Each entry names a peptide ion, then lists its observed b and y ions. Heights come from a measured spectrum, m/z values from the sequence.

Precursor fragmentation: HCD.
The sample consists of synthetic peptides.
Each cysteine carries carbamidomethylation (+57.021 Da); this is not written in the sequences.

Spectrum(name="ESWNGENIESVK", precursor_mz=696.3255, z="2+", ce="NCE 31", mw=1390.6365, mz=[147.113,217.082,246.181,333.213,403.161,462.256,575.340,689.383,818.425,875.447,989.490,1175.569,1262.601], ab=[26,15,10,41,3,34,14,38,18,100,79,10,3], ion=["y(1)","b(2)","y(2)","y(3)","b(3)","y(4)","y(5)","y(6)","y(7)","y(8)","y(9)","y(10)","y(11)"])

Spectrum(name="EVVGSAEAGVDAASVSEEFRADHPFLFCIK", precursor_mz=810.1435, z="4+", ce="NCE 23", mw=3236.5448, mz=[147.113,229.118,328.187,385.208,462.754,472.240,531.284,543.277,567.296,694.675,718.354,742.033,780.376,813.398,832.406,856.085,899.099,899.447,904.943,922.778,924.501,948.459,951.789,970.796,1003.819,1041.509,1077.028,1112.546,1170.060,1248.105,1283.623], ab=[10,93,24,8,8,9,6,9,5,5,4,8,25,9,79,73,65,74,6,54,9,19,22,100,59,14,14,10,18,15,14], ion=["y(1)","b(2)","b(3)","b(4)","y(7)²⁺","b(5)","y(8)²⁺","b(6)","y(4)","y(17)³⁺","y(18)³⁺","y(19)³⁺","y(20)³⁺","y(21)³⁺","y(22)³⁺","y(23)³⁺","y(24)³⁺","b(10)","y(14)²⁺","y(25)³⁺","y(7)","y(15)²⁺","y(26)³⁺","y(27)³⁺","y(28)³⁺","y(17)²⁺","y(18)²⁺","y(19)²⁺","y(20)²⁺","y(22)²⁺","y(23)²⁺"])

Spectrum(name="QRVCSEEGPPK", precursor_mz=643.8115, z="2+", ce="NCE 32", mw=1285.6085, mz=[244.166,341.218,380.674,384.235,398.240,473.706,527.282,544.266,760.341,889.383,946.405,1002.456], ab=[37,70,18,13,81,18,17,15,22,62,100,15], ion=["y(2)","y(3)","b(6)²⁺","b(3)","y(4)","b(8)²⁺","y(5)","b(4)","b(6)","b(7)","b(8)","y(9)"])

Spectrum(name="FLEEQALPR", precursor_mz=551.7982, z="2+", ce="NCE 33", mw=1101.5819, mz=[175.119,261.160,272.172,292.679,357.201,385.256,390.202,421.722,456.293,478.264,519.245,584.352,647.304,713.394,718.341,831.425,842.437,955.521], ab=[5,34,40,1,1,14,7,1,25,2,2,28,1,41,1,1,100,11], ion=["y(1)","b(2)","y(2)","y(5)²⁺","y(6)²⁺","y(3)","b(3)","y(7)²⁺","y(4)","y(8)²⁺","b(4)","y(5)","b(5)","y(6)","b(6)","b(7)","y(7)","y(8)"])